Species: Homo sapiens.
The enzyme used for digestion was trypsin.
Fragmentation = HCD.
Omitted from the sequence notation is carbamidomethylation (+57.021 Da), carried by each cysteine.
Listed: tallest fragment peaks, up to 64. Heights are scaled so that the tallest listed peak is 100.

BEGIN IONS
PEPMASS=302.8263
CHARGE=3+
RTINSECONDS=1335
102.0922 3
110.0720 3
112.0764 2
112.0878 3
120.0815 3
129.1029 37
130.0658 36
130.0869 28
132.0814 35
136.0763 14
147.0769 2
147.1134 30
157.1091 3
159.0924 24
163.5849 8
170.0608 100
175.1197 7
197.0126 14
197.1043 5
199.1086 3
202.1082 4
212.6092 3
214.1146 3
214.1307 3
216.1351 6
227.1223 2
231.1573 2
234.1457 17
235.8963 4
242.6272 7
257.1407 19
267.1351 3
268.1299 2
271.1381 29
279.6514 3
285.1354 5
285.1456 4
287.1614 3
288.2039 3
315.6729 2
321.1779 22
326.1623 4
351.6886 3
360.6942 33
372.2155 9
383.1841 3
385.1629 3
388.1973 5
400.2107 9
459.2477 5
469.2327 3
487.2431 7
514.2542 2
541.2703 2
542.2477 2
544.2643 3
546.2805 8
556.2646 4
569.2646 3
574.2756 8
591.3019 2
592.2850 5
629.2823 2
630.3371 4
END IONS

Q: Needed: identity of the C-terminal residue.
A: K, lysine.

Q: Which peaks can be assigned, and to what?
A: y1 +K at 147.1134 | y2 +S at 234.1457 | y3 +S at 321.1779 | y6(2+) +RGW at 360.6942 | b3 +WRG at 400.2107 | y1-H2O at 129.1029 | y1-NH3 at 130.0869 | y2-H2O at 216.1351 | y6-H2O(2+) at 351.6886 | b2-NH3 at 326.1623 | b2-NH3(2+) at 163.5849 | b3-NH3 at 383.1841 | b4-NH3 at 569.2646 | b4-NH3(2+) at 285.1354 | a3 at 372.2155 | internal RGWS at 487.2431 | immonium R-NH3 at 112.0878 | immonium W at 159.0924

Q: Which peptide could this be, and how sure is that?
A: WRGWSSK - near certain

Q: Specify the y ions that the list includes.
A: y1, y2, y3 and y6.

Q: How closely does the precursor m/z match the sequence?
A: Theoretical m/z = 302.8242, thus error = +6.9 ppm.